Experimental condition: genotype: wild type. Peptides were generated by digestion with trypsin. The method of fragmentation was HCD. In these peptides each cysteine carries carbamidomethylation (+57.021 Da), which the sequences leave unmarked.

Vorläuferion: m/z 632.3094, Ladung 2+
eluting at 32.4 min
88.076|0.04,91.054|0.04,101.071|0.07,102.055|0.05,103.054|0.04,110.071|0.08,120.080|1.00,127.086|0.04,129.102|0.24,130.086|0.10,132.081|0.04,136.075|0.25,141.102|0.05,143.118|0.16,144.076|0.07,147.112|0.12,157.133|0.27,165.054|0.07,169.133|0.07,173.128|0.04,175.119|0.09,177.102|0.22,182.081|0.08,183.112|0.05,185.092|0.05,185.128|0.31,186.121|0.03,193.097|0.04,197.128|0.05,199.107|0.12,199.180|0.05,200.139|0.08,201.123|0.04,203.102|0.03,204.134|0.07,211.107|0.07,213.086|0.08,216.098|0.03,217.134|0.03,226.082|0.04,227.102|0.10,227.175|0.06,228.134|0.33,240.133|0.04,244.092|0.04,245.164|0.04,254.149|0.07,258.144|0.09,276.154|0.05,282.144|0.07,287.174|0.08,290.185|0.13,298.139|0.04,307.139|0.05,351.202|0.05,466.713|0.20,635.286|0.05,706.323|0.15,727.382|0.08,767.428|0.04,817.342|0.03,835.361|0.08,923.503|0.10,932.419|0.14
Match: LAFPEATEEEK (very high, 99%)
Mods: none | Molecular formula: C56H86N12O21 | Mass error: +0.9 ppm | Cleavages seen: 7 of 10 | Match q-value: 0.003 | Neutral mass: 1262.604 Da | Cleavage: one end was not made by the enzyme | Stretches of unproven order: L1-A2, T7-E9
Annotated peaks: [(147.112, "y1"), (276.154, "y2"), (635.286, "y5"), (706.323, "y6"), (835.361, "y7"), (932.419, "y8"), (466.713, "y8++"), (185.128, "b2"), (129.102, "y1-H2O"), (130.086, "y1-NH3"), (258.144, "y2-H2O"), (157.133, "a2"), (298.139, "internal PEA"), (102.055, "imm. E"), (120.080, "imm. F")]